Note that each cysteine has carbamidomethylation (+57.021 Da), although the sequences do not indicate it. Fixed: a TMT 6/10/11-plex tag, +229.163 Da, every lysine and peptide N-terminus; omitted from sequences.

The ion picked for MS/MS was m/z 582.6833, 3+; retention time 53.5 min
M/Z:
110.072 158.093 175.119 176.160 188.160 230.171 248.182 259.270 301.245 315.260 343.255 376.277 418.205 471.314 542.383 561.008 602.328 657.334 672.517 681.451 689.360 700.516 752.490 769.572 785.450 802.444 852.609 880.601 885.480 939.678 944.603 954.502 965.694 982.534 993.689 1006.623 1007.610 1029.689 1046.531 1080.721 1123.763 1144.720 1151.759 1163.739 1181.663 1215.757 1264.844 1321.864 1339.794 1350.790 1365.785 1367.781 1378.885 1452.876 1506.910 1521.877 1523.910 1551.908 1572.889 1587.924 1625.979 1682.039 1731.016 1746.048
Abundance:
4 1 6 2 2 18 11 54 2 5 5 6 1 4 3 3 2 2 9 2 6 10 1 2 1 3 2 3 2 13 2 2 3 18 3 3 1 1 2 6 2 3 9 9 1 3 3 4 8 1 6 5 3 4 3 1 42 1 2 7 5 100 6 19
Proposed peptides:
  LKPM[+15.9949]ISALGGER (confidence 0.90)
PTMs: oxidation on M4 | Formula: C71[13C]8H138N18[15N]2O21S | Precursor error: +0.3 ppm | Explained intensity: 33% | Protein match: Isochorismate synthase MenF (menF, P23973) | Residues: 459-470 | Observed mass: 1745.028 Da
Annotated peaks:
  1746.05 prec
  982.53 y10-CH4SO
  230.17 whole tag
  700.52 b2
  672.52 a2
  1151.76 b7-CH4SO
  1339.79 y11-CH4SO
  1080.72 b6-CH4SO
  689.36 y7
  175.12 y1
  343.26 b1
  315.26 a1
  1321.86 b9-CH4SO
  880.60 b4-CH4SO
  1378.89 b10-CH4SO
  802.44 y8
  1264.84 b8-CH4SO
  1144.72 b6
  1215.76 b7
  993.69 b5-CH4SO
  602.33 y6
  769.57 a3
  885.48 y9-CH4SO
  944.60 b4
  1046.53 y10
  418.21 y4
  158.09 y1-NH3

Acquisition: Organism(s): Bacillus subtilis PY79. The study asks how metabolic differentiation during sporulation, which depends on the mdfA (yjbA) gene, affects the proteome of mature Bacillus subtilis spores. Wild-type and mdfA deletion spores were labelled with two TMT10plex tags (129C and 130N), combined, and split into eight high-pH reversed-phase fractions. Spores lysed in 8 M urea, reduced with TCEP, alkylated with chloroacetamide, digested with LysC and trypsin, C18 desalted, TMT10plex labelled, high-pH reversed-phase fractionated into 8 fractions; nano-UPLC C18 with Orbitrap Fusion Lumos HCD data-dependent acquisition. Sample conditions: strain: PY79; material: mature spores; extract: high pH reversed-phase peptide fraction; fraction: 7. The enzyme used for digestion was trypsin.